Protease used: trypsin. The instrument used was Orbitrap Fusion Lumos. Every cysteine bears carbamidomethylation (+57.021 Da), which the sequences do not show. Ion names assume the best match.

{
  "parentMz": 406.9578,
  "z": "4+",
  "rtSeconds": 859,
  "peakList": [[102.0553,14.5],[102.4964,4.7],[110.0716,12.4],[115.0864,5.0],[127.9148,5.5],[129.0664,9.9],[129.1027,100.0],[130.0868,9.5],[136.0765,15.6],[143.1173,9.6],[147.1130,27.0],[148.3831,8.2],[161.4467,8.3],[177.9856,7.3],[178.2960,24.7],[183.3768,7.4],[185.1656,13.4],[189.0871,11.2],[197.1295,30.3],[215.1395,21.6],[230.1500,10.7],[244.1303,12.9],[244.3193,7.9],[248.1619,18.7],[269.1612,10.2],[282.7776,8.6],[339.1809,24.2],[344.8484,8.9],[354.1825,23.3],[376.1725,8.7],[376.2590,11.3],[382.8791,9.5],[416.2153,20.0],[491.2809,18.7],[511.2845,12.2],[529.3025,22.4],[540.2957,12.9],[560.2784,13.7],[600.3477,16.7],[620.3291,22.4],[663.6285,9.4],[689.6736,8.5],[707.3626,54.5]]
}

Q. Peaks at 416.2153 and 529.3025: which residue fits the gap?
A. Observed difference: 113.0872. Matching residue: leucine or isoleucine (L/I). Residue mass: 113.0841.

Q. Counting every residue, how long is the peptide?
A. The peptide has 14 residues.

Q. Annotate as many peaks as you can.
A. 147.11 y1 +K, 248.16 y2 +T, 376.26 y3 +K, 491.28 y4 +D, 620.33 y5 +E, 707.36 y6 +S, 354.18 y6 2+, 416.22 b4, 529.30 b5 +L, 129.10 y1-H2O, 130.09 y1-NH3, 230.15 y2-H2O, 269.16 b3-H2O, 511.28 b5-H2O, 102.06 imm(E)

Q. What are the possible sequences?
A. SKAELM[Oxidation]EISEDKTK [0.99]

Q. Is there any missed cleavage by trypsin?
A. Missed after K2 and K12; count 2.

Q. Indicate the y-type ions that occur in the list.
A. y1, y2, y3, y4, y5 and y6.